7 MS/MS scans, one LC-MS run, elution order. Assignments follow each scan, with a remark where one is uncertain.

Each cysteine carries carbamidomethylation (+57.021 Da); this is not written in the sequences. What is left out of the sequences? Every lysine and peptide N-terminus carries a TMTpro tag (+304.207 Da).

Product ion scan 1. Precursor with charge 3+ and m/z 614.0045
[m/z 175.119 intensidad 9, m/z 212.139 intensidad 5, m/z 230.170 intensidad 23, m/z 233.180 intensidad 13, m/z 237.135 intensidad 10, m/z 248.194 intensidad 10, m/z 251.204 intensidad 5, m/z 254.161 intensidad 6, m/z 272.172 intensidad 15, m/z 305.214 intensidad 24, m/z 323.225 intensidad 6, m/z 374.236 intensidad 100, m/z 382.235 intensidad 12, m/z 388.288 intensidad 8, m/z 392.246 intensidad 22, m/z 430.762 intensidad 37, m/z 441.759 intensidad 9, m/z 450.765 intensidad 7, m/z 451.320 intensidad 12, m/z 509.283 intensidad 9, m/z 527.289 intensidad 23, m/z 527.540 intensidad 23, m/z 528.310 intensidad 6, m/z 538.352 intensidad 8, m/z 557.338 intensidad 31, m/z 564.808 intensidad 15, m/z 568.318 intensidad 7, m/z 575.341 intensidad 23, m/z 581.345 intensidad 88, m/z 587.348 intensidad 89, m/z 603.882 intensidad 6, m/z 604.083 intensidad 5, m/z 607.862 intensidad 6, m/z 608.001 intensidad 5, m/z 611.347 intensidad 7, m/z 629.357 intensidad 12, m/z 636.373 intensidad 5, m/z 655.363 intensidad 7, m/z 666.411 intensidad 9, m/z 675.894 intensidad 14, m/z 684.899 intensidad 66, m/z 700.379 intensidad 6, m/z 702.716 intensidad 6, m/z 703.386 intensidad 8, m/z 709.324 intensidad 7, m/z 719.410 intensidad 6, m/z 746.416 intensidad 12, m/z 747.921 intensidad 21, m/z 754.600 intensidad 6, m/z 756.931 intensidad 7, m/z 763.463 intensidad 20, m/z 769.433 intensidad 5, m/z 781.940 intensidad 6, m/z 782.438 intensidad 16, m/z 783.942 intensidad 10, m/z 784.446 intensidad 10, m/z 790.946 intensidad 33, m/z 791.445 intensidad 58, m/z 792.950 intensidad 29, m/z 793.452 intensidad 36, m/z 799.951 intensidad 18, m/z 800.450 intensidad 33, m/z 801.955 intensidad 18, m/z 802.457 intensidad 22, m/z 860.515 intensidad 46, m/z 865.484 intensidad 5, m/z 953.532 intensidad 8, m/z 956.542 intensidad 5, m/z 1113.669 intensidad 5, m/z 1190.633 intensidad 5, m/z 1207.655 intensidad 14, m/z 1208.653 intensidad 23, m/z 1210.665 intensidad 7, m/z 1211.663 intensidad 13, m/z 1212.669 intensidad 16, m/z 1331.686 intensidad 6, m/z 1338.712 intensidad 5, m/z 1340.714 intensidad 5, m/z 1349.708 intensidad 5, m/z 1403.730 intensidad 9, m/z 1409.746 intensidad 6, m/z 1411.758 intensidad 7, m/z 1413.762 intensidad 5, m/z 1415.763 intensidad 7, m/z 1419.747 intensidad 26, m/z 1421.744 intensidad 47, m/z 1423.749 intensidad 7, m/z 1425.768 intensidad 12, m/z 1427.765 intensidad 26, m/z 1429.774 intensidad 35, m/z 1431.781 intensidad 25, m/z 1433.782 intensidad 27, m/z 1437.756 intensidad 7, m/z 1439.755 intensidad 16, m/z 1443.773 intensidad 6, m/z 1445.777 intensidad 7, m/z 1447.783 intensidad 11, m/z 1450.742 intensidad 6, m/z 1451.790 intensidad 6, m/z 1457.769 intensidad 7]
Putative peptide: S[Phospho]PGTPRPPGASK
Probability: 99%
Could also be: none close
Mods: phosphorylation on S1
Theoretical neutral mass: 1838.9901 Da
Protein: Coiled-coil domain-containing protein 9 (CCDC9, Q9Y3X0)
Explained peaks:
y1	451.320
y2	538.352
y4	666.411
y5	763.463
y5++	382.235
y6	860.515
y6++	430.762
y8	1113.669
y8++	557.338
y9++	607.862
y10++	636.373
y11++	684.899
y11-H2O++	675.894
b3-H3PO4	528.310
b4-H3PO4	629.357
b4-H2O	709.324
b6-H3PO4++	441.759
prec-H3PO4+++	581.345
prec-H2O+++	608.001
int PGTPR	509.283
tag ion	305.214

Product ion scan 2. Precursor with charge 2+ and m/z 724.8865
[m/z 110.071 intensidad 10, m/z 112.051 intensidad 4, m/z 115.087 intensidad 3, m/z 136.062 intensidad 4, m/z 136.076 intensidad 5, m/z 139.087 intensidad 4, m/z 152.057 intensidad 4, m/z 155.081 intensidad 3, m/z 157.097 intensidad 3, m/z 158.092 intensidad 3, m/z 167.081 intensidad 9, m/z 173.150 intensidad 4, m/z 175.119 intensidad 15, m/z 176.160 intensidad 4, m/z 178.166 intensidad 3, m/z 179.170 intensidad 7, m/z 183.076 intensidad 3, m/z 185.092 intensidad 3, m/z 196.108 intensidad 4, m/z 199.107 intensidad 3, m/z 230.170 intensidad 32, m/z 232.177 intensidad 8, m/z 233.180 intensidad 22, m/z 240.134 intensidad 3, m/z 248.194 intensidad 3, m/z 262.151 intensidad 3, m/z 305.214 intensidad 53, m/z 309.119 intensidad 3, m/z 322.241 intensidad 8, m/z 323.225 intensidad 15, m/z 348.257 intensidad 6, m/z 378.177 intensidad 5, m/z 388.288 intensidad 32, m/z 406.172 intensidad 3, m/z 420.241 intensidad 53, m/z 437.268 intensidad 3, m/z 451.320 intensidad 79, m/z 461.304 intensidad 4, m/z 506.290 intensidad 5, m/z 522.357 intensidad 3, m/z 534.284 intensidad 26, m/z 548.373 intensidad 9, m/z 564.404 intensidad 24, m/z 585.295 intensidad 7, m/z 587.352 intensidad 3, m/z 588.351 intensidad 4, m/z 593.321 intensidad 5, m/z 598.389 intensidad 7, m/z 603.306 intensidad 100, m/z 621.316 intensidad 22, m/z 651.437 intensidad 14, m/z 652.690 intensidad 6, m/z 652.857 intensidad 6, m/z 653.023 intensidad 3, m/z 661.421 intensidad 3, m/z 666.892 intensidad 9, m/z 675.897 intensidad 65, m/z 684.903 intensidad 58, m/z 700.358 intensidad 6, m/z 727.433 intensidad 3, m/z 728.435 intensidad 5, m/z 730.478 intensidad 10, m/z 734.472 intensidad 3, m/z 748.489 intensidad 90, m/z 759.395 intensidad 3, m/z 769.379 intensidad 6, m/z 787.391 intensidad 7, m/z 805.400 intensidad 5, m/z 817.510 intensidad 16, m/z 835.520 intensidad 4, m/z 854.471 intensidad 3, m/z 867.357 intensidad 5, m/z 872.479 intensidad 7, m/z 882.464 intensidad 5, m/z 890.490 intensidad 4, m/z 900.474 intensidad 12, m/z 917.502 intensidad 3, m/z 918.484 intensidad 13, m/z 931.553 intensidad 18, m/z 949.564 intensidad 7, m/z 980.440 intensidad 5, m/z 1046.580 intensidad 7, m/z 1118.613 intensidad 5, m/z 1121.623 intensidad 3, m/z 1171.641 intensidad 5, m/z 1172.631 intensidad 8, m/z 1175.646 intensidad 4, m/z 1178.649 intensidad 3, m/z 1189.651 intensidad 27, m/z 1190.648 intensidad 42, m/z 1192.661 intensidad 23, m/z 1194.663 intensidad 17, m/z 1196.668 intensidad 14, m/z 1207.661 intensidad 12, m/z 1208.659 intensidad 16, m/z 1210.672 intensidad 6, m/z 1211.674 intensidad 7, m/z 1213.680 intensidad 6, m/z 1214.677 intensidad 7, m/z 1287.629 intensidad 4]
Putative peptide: DNS[Phospho]PSLK
Probability: 99%
Could also be: none close
Mods: phosphorylation on S3
Theoretical neutral mass: 1447.7569 Da
Protein: C-Maf-inducing protein (CMIP, Q8IY22)
Explained peaks:
y1	451.320
y2	564.404
y3	651.437
y4	748.489
b1	420.241
b2	534.284
y4-H2O	730.478
y5-H3PO4	817.510
y6-H3PO4	931.553
b3-H3PO4	603.306
b4-H3PO4	700.358
b5-H3PO4	787.391
b5-H2O	867.357
b6-H3PO4	900.474
b6-H2O	980.440
a2	506.290
prec-H3PO4++	675.897
int PS-CO	157.097
int PS-H2O	167.081
int PS	185.092
tag ion	305.214

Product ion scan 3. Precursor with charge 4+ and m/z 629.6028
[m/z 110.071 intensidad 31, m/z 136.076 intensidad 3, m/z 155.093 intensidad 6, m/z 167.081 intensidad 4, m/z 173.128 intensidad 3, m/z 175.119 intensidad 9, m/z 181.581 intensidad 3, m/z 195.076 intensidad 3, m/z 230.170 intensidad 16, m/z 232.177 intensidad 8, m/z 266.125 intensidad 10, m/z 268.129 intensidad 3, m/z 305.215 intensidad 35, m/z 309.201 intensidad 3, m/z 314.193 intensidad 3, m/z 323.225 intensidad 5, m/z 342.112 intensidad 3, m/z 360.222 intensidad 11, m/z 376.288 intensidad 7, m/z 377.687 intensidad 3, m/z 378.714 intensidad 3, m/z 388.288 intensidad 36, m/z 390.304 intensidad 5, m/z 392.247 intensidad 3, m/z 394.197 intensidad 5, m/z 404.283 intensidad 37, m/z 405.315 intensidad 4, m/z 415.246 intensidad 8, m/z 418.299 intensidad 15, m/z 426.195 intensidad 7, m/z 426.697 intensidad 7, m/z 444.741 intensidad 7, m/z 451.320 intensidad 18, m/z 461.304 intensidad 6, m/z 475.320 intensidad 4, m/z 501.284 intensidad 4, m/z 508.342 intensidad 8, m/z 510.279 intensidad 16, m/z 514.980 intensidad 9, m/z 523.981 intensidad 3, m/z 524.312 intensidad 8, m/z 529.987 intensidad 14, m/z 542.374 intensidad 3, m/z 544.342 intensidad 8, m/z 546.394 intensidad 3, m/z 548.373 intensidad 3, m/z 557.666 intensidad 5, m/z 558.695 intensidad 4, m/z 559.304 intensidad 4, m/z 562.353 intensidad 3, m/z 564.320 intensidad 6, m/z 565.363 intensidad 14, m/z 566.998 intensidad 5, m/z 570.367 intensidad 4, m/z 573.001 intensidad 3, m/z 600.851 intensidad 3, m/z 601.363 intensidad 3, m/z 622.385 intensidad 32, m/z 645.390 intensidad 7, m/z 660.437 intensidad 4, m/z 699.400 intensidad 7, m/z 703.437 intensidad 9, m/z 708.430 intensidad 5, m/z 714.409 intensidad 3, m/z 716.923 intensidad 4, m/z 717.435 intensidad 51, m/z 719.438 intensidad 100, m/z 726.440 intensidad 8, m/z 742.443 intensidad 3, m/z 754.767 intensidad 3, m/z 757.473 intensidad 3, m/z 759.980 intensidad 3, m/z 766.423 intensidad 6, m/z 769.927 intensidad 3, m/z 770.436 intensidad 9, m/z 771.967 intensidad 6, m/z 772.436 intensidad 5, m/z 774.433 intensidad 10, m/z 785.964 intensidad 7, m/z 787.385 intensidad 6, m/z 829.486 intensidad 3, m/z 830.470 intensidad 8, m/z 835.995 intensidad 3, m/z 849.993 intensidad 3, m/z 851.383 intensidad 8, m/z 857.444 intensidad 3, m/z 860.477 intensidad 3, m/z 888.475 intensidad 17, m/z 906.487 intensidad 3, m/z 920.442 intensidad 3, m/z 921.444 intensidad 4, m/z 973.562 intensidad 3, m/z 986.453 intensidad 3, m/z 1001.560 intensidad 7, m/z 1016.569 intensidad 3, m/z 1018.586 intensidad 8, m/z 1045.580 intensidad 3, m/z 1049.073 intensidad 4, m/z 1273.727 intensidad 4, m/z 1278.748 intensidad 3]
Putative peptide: IGST[Phospho]ENLKHQPGGGK
Probability: 80%
Could also be: IGS[Phospho]TENLKHQPGGGK, 20%
The site of the modification is ambiguous.
Protein: Microtubule-associated protein tau (MAPT, P10636)
Explained peaks for the leading candidate:
y1	451.320
y2	508.342
y3	565.363
y4	622.385
y5	719.438
y5++	360.222
b1	418.299
b2	475.320
b3	562.353
b6	986.453
b8++	766.423
y6-NH3	830.470
b3-H2O	544.342
b4-H3PO4	645.390
b5-H3PO4	774.433
b6-H3PO4	888.475
b7-H3PO4	1001.560
b8-H3PO4++	717.435
b9-H3PO4++	785.964
b10-H3PO4++	849.993
a1	390.304
int HQ	266.125
int KH-CO	542.374
int LK	546.394
int KH	570.367
int NLK	660.437
imm. H	110.071
tag ion	305.215

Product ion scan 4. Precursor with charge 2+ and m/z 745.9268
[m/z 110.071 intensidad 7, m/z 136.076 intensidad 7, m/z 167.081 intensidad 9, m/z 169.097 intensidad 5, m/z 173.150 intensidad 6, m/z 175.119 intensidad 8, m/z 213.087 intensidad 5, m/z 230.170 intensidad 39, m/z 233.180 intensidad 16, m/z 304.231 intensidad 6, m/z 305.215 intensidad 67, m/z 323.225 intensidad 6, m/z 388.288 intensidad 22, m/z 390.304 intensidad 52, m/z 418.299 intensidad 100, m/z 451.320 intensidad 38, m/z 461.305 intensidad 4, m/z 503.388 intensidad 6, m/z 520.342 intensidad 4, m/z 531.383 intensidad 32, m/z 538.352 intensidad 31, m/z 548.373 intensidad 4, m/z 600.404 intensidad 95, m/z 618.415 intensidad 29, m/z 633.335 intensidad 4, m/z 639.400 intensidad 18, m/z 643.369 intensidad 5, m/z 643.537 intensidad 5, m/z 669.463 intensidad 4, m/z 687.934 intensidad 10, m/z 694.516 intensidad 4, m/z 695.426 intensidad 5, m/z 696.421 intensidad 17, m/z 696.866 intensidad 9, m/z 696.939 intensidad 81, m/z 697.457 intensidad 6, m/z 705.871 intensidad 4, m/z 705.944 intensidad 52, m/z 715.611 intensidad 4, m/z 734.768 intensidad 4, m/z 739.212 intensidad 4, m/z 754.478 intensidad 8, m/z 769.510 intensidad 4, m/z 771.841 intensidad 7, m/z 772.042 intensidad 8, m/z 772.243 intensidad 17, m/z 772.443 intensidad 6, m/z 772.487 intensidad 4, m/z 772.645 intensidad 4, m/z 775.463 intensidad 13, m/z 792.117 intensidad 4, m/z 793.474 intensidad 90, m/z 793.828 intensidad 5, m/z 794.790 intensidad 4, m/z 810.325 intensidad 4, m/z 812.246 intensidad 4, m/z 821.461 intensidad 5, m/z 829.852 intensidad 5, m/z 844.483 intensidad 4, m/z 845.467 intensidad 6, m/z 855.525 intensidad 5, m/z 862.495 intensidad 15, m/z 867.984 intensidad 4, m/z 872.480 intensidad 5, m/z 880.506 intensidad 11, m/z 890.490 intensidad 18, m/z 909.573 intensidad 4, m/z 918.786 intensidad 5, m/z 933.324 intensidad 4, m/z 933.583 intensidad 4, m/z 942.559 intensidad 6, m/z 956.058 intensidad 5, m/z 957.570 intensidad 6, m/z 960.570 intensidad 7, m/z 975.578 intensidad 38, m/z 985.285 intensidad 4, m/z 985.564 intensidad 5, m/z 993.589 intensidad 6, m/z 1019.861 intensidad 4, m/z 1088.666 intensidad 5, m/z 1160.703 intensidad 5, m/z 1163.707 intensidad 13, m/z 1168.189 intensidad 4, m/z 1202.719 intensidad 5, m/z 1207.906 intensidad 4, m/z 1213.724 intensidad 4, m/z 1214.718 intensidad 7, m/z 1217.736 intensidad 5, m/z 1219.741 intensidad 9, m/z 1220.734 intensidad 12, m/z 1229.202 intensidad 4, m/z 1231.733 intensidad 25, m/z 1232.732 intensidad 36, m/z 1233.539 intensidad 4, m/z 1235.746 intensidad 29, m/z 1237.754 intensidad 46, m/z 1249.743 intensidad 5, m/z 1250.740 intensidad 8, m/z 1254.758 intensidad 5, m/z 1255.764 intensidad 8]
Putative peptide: LLS[Phospho]PGTSK
Probability: 99%
Could also be: none close
Mods: phosphorylation on S3
Theoretical neutral mass: 1489.8402 Da
Protein: Intersectin-1 (ITSN1, Q15811)
Explained peaks:
y1	451.320
y2	538.352
y3	639.400
y4	696.421
y5	793.474
b1	418.299
b2	531.383
y2-H2O	520.342
y5-H2O	775.463
y6-H3PO4	862.495
y7-H3PO4	975.578
b3-H3PO4	600.404
b4-H3PO4	697.457
b5-H3PO4	754.478
b6-H3PO4	855.525
b7-H3PO4	942.559
a1	390.304
a2	503.388
prec-H3PO4++	696.939
tag ion	305.215

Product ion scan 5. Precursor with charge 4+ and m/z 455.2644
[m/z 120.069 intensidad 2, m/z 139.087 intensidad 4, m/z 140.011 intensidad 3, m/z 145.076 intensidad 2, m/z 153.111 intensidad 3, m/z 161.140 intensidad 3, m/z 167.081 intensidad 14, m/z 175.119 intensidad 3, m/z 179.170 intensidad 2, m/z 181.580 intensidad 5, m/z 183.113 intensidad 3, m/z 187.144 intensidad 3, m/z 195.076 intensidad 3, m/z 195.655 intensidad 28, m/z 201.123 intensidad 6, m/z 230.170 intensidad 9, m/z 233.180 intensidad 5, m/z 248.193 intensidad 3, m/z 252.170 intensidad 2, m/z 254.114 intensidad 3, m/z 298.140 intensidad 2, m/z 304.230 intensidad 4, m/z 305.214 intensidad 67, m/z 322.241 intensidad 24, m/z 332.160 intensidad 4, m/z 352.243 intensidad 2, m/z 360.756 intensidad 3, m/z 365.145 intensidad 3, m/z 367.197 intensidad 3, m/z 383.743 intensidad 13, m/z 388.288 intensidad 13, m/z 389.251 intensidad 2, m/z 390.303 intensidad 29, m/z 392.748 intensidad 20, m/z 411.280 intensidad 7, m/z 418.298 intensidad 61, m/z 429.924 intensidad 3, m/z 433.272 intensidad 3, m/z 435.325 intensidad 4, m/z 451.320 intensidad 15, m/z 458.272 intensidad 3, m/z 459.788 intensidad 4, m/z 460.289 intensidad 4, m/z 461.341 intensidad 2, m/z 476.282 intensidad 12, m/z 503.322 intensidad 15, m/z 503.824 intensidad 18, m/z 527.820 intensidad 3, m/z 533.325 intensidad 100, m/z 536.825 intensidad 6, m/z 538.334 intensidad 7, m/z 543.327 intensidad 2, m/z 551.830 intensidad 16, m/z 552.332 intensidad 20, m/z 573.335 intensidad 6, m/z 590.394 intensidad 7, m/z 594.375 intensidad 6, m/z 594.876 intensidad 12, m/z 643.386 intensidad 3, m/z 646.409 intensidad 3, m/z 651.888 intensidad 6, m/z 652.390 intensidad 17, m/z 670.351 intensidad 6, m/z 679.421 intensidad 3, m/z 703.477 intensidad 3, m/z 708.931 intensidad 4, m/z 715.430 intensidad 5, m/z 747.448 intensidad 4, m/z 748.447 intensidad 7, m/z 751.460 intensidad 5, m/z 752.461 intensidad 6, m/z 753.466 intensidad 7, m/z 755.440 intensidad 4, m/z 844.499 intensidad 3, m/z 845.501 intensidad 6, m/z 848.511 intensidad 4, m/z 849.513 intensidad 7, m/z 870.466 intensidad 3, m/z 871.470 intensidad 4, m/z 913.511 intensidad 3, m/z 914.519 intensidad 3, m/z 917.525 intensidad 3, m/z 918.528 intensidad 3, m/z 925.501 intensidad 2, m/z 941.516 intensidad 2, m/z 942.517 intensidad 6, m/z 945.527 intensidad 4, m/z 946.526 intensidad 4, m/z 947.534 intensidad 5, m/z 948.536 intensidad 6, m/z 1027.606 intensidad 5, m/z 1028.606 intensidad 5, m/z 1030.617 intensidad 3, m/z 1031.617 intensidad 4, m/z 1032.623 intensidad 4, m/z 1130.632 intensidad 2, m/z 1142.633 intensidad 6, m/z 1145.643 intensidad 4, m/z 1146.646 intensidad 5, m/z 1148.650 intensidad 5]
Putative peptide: IDIS[Phospho]PSTLRK
Probability: 98%
Could also be: none close
Mods: phosphorylation on S4
Theoretical neutral mass: 1817.0309 Da
Protein: Bcl-2-associated transcription factor 1 (BCLAF1, Q9NYF8)
Explained peaks:
y1	451.320
y3++	360.756
y4++	411.280
y6++	503.322
b1	418.298
b2	533.325
b3	646.409
y2-NH3	590.394
y3-NH3	703.477
y3-NH3++	352.243
y8-H3PO4++	594.375
y9-H3PO4++	651.888
b4-H3PO4	715.430
a1	390.303
int STLR	458.272
tag ion	305.214
y6++ M+1	503.824

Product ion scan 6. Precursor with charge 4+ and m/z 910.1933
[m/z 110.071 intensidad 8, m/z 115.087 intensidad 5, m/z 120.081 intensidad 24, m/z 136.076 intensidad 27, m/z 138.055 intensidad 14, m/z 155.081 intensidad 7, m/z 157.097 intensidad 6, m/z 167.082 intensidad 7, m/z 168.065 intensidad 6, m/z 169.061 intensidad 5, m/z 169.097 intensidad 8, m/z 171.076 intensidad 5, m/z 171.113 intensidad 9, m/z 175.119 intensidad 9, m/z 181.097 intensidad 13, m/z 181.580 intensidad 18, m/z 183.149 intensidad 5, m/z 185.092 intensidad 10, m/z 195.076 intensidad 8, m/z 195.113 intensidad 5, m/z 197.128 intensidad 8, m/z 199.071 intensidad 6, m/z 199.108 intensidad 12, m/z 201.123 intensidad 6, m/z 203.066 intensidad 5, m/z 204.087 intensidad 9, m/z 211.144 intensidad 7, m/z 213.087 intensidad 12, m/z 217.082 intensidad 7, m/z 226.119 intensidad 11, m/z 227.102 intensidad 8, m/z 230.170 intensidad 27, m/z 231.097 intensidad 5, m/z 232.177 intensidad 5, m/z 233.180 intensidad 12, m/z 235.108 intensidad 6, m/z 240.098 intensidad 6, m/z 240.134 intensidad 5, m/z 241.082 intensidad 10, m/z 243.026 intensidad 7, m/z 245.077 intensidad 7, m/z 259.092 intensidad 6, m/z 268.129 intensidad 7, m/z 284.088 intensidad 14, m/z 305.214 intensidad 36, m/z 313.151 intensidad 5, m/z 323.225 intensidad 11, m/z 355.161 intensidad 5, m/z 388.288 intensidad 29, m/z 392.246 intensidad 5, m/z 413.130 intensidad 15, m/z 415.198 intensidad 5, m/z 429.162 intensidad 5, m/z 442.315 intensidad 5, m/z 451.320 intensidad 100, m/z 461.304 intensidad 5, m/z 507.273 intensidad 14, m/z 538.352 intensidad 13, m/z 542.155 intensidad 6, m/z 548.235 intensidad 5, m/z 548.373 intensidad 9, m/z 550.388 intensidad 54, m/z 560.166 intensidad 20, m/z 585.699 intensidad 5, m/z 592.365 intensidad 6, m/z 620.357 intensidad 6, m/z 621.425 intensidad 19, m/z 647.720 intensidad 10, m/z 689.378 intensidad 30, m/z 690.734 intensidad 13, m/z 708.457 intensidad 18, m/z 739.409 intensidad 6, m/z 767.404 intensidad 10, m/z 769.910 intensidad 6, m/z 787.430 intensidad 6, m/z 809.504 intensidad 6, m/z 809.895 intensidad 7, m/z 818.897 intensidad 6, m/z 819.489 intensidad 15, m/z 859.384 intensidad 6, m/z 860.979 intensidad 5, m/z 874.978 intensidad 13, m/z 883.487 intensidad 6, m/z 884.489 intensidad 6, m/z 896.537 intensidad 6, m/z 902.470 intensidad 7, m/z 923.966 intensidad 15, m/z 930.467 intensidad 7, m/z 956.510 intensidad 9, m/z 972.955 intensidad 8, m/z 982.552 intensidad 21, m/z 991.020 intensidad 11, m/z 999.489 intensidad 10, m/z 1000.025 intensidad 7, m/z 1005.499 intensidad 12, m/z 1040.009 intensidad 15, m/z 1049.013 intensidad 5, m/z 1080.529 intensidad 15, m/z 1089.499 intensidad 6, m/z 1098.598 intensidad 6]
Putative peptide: SDIS[Phospho]PLT[Phospho]PRESSPLYSPTFSDSTSAVK
Probability: 80%
Could also be: SDIS[Phospho]PLTPRESS[Phospho]PLYSPTFSDSTSAVK, 15%
The site of the modification is ambiguous.
Protein: Microtubule-associated protein 1B (MAP1B, P46821)
Explained peaks for the leading candidate:
y1	451.320
y2	550.388
y3	621.425
y4	708.457
y5	809.504
y6	896.537
y8	1098.598
b1	392.246
b2	507.273
b3	620.357
b14++	972.955
b4-H3PO4	689.378
b7-H3PO4	1080.529
b12-H3PO4++	818.897
b14-H3PO4++	923.966
b15-H3PO4++	1005.499
b16-H3PO4++	1049.013
b16-NH3++	1089.499
a3	592.365
int PTFSD	548.235
imm. F	120.081
imm. Y	136.076
tag ion	305.214

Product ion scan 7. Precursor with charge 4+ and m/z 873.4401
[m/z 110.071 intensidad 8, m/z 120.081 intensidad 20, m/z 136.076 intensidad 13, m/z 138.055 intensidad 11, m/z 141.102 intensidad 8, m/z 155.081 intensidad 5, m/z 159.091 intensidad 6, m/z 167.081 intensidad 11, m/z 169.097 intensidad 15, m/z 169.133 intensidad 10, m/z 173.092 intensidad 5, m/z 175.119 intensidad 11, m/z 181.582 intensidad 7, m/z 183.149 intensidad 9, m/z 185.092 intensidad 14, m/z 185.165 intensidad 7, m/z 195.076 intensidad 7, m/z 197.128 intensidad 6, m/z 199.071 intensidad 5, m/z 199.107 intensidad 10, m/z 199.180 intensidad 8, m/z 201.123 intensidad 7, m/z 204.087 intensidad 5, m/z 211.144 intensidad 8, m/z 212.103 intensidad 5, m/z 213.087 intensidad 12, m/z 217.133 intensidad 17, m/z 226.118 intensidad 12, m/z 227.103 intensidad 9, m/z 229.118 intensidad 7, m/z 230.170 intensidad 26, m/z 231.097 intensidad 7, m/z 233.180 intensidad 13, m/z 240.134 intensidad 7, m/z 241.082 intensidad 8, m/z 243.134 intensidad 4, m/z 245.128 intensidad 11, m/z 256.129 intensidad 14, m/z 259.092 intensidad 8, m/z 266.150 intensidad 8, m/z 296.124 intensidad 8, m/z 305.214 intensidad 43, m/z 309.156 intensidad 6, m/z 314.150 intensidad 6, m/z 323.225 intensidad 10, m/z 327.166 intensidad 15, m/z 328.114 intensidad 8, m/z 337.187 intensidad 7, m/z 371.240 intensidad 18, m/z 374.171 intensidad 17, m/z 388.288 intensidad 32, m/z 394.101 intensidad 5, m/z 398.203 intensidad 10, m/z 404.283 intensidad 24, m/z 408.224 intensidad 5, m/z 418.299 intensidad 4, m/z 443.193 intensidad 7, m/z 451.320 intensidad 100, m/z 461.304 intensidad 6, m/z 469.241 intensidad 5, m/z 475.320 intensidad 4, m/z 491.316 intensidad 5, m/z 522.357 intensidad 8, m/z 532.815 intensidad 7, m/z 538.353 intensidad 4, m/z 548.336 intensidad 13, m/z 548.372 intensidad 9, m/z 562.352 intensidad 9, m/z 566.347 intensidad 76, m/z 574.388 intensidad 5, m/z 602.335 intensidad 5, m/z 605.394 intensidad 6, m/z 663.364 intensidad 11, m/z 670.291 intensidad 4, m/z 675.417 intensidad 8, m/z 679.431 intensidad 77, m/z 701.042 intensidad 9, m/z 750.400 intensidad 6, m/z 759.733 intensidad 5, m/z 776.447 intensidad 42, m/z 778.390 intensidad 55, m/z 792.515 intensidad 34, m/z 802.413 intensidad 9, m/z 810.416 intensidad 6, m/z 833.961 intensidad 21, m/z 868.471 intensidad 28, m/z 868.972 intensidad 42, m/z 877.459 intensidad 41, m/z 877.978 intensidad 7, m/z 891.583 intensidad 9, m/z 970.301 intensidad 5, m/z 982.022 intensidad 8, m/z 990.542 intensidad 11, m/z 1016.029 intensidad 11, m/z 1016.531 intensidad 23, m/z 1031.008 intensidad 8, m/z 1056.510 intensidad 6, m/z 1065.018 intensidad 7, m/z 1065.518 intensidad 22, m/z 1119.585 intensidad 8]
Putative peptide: VSGDDVIEKDS[Phospho]PES[Phospho]PFEVIIDK
Probability: 99%
Could also be: none close
Mods: phosphorylation on S11 and phosphorylation on S14
Theoretical neutral mass: 3489.7391 Da
Protein: Reticulon-3 (RTN3, O95197)
Explained peaks:
y1	451.320
y2	566.347
y3	679.431
y4	792.515
y5	891.583
b1	404.283
b2	491.316
b3	548.336
b4	663.364
b5	778.390
b6	877.459
b7	990.542
b8	1119.585
b9++	776.447
b10++	833.961
b11-H3PO4++	868.471
b14-H3PO4++	1065.018
a5	750.400
int PE-CO	199.107
int EV-CO	201.123
int PF-CO	217.133
int PE	227.103
int EV	229.118
int IE	243.134
int PF	245.128
int PFE	374.171
int S[Phospho]PE	394.101
int EK	562.352
imm. F	120.081
tag ion	305.214
b11-H3PO4++ M+1	868.972

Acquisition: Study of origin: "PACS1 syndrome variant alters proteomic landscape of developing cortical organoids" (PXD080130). Derived from Homo sapiens. Experimental condition: material: cortical organoids. Peptides were produced with trypsin as the protease. Measured on Orbitrap Fusion Lumos (HCD).